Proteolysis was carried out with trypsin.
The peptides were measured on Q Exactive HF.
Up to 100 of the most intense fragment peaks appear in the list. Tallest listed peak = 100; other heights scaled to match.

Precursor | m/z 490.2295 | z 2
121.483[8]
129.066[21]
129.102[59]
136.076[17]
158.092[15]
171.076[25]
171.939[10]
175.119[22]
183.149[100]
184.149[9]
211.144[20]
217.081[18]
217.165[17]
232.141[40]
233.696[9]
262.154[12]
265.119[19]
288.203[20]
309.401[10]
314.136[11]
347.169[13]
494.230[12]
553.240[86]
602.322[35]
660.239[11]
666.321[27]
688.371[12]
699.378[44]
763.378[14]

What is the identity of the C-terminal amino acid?
Arginine, R.

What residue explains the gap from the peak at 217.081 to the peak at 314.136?
They sit 97.055 apart, and that matches proline (P) (residue mass 97.053).

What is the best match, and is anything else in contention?
TDPISGM[+15.9949]SR [near certain]

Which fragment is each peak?
158.092  y1-NH3
175.119  y1
217.081  b2
262.154  y2
314.136  b3
553.240  y5
602.322  y6-CH4SO
666.321  y6
699.378  y7-CH4SO
763.378  y7

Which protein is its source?
RRM domain-containing protein (An12g00410, A0A9W6A2P2, Aspergillus niger), residues 194 to 202 (shared; other genes: 6).

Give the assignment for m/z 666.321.
That's y6 at m/z 666.321, in other words the last 6 residues (ISGMSR), charge 1+.

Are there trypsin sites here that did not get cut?
No site was missed.